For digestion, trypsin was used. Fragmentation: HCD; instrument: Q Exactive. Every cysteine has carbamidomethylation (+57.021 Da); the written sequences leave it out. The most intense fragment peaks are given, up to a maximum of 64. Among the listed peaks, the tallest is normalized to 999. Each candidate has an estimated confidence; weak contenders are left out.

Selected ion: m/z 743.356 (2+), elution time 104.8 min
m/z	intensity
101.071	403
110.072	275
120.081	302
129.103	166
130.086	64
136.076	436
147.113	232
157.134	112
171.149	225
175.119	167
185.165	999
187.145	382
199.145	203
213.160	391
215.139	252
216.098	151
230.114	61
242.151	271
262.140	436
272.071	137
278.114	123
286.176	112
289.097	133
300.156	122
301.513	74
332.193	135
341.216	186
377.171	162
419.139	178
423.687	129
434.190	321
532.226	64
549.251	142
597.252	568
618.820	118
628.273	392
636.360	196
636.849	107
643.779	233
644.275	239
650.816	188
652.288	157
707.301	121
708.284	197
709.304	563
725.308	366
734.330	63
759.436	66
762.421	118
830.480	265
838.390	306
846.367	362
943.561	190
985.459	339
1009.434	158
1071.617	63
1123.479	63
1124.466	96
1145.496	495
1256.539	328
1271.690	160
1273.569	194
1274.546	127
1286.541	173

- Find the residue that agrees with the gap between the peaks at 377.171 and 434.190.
  The observed gap, 57.019, agrees with the residue mass of glycine (G), 57.021.

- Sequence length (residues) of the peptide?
  12 residues long.

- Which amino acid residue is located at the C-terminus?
  Lysine, written K.

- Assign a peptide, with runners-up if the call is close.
  #1 VIQCFIQYGN[Deamidated]DK - near certain

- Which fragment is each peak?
  101.071 = imm(Q); 120.081 = imm(F); 129.103 = y1-18; 130.086 = y1-17; 136.076 = imm(Y); 147.113 = y1; 185.165 = a2; 213.160 = b2; 242.151 = int IQ; 262.140 = y2; 289.097 = int QC; 341.216 = b3; 377.171 = y3; 434.190 = y4; 549.251 = int IQCF; 597.252 = y5; 628.273 = y10-18(2+); 707.301 = y6-18; 708.284 = y6-17; 725.308 = y6; 838.390 = y7; 985.459 = y8; 1145.496 = y9; 1256.539 = y10-17; 1273.569 = y10

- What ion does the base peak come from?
  Ion: a2. m/z: 185.165. Corresponds to the first 2 residues (VI), charge 1+, minus CO.

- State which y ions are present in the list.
  y1, y2, y3, y4, y5, y6, y7, y8, y9 and y10.

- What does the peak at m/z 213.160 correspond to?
  The peak at m/z 213.160 comes from b2, that is, the first 2 residues (VI), charge 1+.

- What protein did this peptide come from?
  Pumilio homolog 3 (PUM3, A0A8V0YCX6, Gallus gallus), residues 174 to 185 (shared; other genes: 1).